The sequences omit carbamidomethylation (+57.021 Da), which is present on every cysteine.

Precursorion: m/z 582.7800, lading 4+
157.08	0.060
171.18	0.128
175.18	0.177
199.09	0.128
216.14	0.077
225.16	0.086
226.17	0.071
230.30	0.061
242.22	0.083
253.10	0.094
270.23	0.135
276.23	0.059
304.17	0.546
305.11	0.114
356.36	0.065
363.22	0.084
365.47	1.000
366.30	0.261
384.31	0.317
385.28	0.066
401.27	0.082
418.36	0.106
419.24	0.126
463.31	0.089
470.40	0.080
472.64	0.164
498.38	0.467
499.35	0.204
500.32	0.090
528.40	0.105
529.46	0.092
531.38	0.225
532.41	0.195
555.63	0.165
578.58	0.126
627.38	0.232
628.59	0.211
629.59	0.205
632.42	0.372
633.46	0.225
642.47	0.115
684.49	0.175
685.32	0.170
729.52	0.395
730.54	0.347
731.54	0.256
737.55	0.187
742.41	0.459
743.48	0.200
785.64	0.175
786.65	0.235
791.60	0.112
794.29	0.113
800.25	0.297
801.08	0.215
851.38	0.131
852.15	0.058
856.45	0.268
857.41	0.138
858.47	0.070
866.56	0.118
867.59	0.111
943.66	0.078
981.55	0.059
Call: RINNEDN[+0.9840]SQFKDHPTLNER (55%); RINNEDNSQ[+0.9840]FKDHPTLNER (30%); RINNEDNSQFKDHPTLN[+0.9840]ER (5%)
Protein match: Serine/threonine-protein kinase tousled-like 1 (TLK1, Q9UKI8)
Position in protein: 437-455
Organism: Homo sapiens
Precursor neutral mass: 2327.091 Da
Fragment assignments, taking the likeliest candidate: 157.08 y1-H2O, 175.18 y1, 242.22 a2, 270.23 b2, 304.17 y2, 356.36 a3, 365.47 y6++, 384.31 b3, 385.28 b3 M+1, 401.27 y3-NH3, 418.36 y3, 470.40 a4, 498.38 b4, 499.35 b4 M+1, 531.38 y4, 555.63 y9++, 578.58 precursor-H2O++++, 627.38 b5, 632.42 y5, 729.52 y6, 742.41 b6, 743.48 b6 M+1, 791.60 b13-H2O++, 794.29 y13++, 851.38 y14++, 866.56 y7, 981.55 y8

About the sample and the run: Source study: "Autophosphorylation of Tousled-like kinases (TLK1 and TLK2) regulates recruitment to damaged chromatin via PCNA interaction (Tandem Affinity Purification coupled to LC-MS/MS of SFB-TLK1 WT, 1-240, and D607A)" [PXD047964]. Taxon: Homo sapiens. Proteolytic enzyme: trypsin. Mass spectrometer: Orbitrap Fusion Lumos. Fragments were measured at unit resolution, so match them within 0.5 m/z.